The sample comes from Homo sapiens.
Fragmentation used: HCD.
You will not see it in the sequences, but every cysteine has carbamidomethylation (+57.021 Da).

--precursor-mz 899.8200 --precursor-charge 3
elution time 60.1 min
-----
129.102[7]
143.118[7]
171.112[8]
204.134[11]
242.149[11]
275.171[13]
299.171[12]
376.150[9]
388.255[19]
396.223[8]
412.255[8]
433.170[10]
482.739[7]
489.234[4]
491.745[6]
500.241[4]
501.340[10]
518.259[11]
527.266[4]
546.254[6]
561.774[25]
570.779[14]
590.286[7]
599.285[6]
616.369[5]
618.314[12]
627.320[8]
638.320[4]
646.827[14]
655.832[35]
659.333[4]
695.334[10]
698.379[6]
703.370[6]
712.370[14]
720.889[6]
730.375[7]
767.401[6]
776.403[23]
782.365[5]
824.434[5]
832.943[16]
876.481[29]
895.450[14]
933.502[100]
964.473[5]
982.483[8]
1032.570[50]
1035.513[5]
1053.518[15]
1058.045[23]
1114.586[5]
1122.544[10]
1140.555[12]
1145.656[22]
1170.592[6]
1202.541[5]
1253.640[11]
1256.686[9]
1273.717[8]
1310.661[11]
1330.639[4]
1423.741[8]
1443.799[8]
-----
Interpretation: [Acetyl]-PEKPSDSLSASLGLQLVGPYDILAGK
Estimated probability: 90%
Modifications: acetylation on the N-terminus | Explained intensity: 44% | Backbone bonds with an ion: 10 of 25 | Measured neutral mass: 2696.438 Da | Order taken from the database: P1-L14, P19-Y20, G25-K26
Peak assignments:
-----
129.102[7] = y1-H2O
143.118[7] = unassigned
171.112[8] = unassigned
204.134[11] = y2
242.149[11] = LAG internal
275.171[13] = y3
299.171[12] = GLQ internal
376.150[9] = PYD internal
388.255[19] = y4
396.223[8] = unassigned
412.255[8] = LGLQ internal
433.170[10] = GPYD internal
482.739[7] = unassigned
489.234[4] = PYDI internal
491.745[6] = unassigned
500.241[4] = unassigned
501.340[10] = y5
518.259[11] = unassigned
527.266[4] = unassigned
546.254[6] = unassigned
561.774[25] = unassigned
570.779[14] = unassigned
590.286[7] = unassigned
599.285[6] = unassigned
616.369[5] = y6
618.314[12] = unassigned
627.320[8] = unassigned
638.320[4] = unassigned
646.827[14] = unassigned
655.832[35] = unassigned
659.333[4] = unassigned
695.334[10] = unassigned
698.379[6] = unassigned
703.370[6] = unassigned
712.370[14] = unassigned
720.889[6] = unassigned
730.375[7] = unassigned
767.401[6] = unassigned
776.403[23] = unassigned
782.365[5] = unassigned
824.434[5] = b16-H2O++
832.943[16] = unassigned
876.481[29] = y8
895.450[14] = unassigned
933.502[100] = y9
964.473[5] = unassigned
982.483[8] = unassigned
1032.570[50] = y10
1035.513[5] = unassigned
1053.518[15] = unassigned
1058.045[23] = unassigned
1114.586[5] = unassigned
1122.544[10] = unassigned
1140.555[12] = unassigned
1145.656[22] = y11
1170.592[6] = unassigned
1202.541[5] = unassigned
1253.640[11] = unassigned
1256.686[9] = y12-NH3
1273.717[8] = y12
1310.661[11] = unassigned
1330.639[4] = unassigned
1423.741[8] = unassigned
1443.799[8] = unassigned
-----